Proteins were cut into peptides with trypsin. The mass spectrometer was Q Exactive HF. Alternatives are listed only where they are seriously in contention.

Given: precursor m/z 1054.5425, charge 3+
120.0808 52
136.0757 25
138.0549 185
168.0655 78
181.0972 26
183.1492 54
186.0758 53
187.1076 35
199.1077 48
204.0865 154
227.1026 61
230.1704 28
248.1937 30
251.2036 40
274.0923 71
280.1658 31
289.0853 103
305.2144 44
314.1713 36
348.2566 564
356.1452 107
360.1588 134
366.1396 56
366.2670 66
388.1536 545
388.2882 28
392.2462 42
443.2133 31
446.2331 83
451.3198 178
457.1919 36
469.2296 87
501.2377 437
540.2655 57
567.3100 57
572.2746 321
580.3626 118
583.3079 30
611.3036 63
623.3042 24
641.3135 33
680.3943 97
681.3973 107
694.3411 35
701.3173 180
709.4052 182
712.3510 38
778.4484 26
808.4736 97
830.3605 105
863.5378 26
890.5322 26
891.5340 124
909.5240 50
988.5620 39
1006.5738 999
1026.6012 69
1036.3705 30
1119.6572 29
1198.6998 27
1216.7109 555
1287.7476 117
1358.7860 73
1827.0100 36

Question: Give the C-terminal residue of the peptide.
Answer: Lysine (K)

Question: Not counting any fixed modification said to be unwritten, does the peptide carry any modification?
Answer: Yes. Modification entry: acetylation on the N-terminus and a TMTpro tag on K26.

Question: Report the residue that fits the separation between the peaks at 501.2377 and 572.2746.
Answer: Peak-to-peak difference 71.0369; matches alanine (A), residue mass 71.0371.

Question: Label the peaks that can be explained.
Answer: 451.3198: y1, 580.3626: y2, 709.4052: y3, 808.4736: y4, 909.5240: y5, 1006.5738: y6, 1119.6572: y7, 1216.7109: y8, 1287.7476: y9, 1358.7860: y10, 1827.0100: y14, 289.0853: b2, 388.1536: b3, 501.2377: b4, 572.2746: b5, 701.3173: b6, 830.3605: b7, 988.5620: y6-H2O, 1198.6998: y8-H2O, 360.1588: a3, 181.0972: int(TP-H2O), 199.1077: int(TP), 227.1026: int(PE), 314.1713: int(LAE), 356.1452: int(PEE), 443.2133: int(LAEE), 457.1919: int(TPEE), 469.2296: int(PEEL), 540.2655: int(PEELA), 611.3036: int(PEELAA), 120.0808: immonium F, 305.2144: whole tag

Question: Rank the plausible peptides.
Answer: [Acetyl]-MDVLAEEFGSLTPEELAAPIPTVEEK[TMTpro]
Match confidence: 0.99

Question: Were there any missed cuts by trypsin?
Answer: None.

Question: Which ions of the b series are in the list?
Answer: b2, b3, b4, b5, b6 and b7.

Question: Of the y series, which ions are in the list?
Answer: y1, y2, y3, y4, y5, y6, y7, y8, y9, y10 and y14.